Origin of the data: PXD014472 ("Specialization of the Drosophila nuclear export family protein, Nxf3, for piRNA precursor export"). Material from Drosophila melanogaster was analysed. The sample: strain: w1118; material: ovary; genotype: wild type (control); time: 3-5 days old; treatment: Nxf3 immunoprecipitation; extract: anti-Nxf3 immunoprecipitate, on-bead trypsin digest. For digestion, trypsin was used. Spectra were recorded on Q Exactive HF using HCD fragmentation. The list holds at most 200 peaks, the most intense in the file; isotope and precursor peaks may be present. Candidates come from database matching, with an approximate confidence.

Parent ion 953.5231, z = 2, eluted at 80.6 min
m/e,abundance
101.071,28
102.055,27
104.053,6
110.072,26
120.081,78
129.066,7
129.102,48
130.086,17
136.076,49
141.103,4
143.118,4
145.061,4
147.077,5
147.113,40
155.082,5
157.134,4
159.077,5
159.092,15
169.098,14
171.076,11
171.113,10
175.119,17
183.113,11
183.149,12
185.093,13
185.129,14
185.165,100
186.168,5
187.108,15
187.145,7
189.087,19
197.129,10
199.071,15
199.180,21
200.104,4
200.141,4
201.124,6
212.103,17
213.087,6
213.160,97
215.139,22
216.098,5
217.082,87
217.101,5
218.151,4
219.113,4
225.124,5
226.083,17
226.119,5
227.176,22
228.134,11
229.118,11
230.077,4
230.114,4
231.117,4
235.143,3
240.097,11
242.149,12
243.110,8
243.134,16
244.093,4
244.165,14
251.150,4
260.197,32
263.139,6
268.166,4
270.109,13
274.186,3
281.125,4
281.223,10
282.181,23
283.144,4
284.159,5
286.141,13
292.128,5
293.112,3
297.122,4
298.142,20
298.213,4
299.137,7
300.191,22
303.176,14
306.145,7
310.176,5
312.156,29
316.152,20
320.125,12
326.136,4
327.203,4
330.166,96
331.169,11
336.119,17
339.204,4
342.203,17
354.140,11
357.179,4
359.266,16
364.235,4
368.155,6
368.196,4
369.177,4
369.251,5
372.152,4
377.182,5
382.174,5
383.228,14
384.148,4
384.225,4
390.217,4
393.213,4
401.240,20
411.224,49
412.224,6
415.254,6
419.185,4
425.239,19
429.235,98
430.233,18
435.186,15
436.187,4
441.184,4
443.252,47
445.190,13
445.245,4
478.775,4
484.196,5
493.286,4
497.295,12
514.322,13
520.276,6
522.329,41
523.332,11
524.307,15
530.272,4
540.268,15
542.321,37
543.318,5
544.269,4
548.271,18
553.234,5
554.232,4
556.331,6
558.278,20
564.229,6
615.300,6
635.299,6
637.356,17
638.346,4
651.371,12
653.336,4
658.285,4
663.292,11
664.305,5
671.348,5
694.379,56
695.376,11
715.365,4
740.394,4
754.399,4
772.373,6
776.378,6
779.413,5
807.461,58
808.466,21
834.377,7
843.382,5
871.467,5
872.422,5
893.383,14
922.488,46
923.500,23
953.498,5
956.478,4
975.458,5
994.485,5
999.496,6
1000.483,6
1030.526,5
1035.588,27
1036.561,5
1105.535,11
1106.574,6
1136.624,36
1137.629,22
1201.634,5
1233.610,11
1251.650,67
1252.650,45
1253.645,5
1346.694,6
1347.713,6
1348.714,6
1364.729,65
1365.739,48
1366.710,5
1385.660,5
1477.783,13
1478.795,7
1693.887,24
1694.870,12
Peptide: IVSEILDTLDIGDYVIK (confidence 0.99)
PTMs: none | Elemental formula: C87H144N18O29 | Explained intensity: 64% | Cleavages seen: 14 of 16 | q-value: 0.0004 | Source protein: histidine--tRNA ligase (HisRS, Q8IQX8) | Protein positions: 239-255 | Precursor neutral mass: 1905.032 Da
Fragment assignments:
m/z 102.06: E immonium
m/z 129.10: y1-H2O
m/z 130.09: y1-NH3
m/z 136.08: Y immonium
m/z 143.12: int(IG-CO)
m/z 147.11: y1
m/z 169.10: int(VS-H2O)
m/z 171.11: int(IG)
m/z 185.17: a2
m/z 186.17: a2 M+1
m/z 187.11: int(VS)
m/z 187.15: int(TL-CO)
m/z 189.09: int(SE-CO)
m/z 197.13: int(TL-H2O)
m/z 199.07: int(SE-H2O)
m/z 199.18: int(IL-CO)
m/z 201.12: int(LD-CO)
m/z 213.16: b2
m/z 215.14: int(TL)
m/z 217.08: int(SE)
m/z 225.12: int(EI-H2O)
m/z 227.18: int(IL)
m/z 229.12: int(LD)
m/z 235.14: int(YV-CO)
m/z 243.13: int(EI)
m/z 260.20: y2
m/z 263.14: int(YV)
m/z 282.18: b3-H2O
m/z 286.14: int(DIG)
m/z 298.14: int(VSE-H2O)
m/z 300.19: b3
m/z 312.16: int(SEI-H2O)
m/z 316.15: int(VSE)
m/z 330.17: int(SEI)
m/z 331.17: int(SEI) M+1
m/z 336.12: int(GDY)
m/z 342.20: int(ILD)
m/z 359.27: y3
m/z 401.24: a4
m/z 411.22: b4-H2O
m/z 412.22: b4-H2O M+1
m/z 429.24: b4
m/z 435.19: int(GDYV)
m/z 436.19: int(GDYV) M+1
m/z 443.25: int(SEIL)
m/z 445.19: int(DTLD)
m/z 514.32: a5
m/z 522.33: y4
m/z 523.33: y4 M+1
m/z 524.31: b5-H2O
m/z 542.32: b5
m/z 637.36: y5
m/z 694.38: y6
m/z 695.38: y6 M+1
m/z 807.46: y7
m/z 808.47: y7 M+1
m/z 922.49: y8
m/z 1136.62: y10
m/z 1137.63: y10 M+1
m/z 1251.65: y11
m/z 1252.65: y11 M+1
m/z 1253.65: y11 M+2
m/z 1347.71: y12-NH3
m/z 1348.71: y12-NH3 M+1
m/z 1364.73: y12
m/z 1365.74: y12 M+1
m/z 1366.71: b13-H2O
m/z 1693.89: y15